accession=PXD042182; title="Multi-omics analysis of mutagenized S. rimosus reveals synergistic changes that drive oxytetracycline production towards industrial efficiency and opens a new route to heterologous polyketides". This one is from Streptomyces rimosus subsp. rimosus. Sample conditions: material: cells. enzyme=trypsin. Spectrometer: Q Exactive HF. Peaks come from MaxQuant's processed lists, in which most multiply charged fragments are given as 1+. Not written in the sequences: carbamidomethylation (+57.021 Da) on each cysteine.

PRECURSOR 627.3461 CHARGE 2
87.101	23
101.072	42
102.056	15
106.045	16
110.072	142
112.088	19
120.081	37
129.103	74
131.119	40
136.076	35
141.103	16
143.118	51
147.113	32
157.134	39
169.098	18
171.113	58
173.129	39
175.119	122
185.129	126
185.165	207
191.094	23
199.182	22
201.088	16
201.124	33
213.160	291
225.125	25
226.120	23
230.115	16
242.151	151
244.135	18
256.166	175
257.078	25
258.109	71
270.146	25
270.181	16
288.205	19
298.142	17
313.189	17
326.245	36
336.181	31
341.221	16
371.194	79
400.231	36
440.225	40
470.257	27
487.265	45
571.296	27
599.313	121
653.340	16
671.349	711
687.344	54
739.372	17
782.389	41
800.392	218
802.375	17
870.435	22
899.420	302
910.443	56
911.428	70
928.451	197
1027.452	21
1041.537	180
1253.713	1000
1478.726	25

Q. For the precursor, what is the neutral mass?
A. Neutral mass: 1252.678 Da; formula: (m/z − 1.00728) × 2.

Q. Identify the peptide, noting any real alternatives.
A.
1. IVIQEPSPTGGR: confident, 99%

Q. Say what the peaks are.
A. 101.072 = Imm-Q, 102.056 = Imm-E, 112.088 = Imm-R-NH3, 175.119 = y1, 185.165 = a2, 213.160 = b2, 230.115 = int QE-CO, 242.151 = int IQ, 258.109 = int QE, 326.245 = b3, 336.181 = y7 2+, 341.221 = int VIQ, 371.194 = int IQE, 487.265 = y5, 653.340 = y7-H2O, 671.349 = y7, 782.389 = y8-H2O, 800.392 = y8, 910.443 = y9-H2O, 911.428 = y9-NH3, 928.451 = y9, 1041.537 = y10

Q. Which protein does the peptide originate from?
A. Uncharacterized protein (SRIMR7_23715, A0ABY3Z9P4), residues 5 to 16 (not unique: other genes encoding it, 1).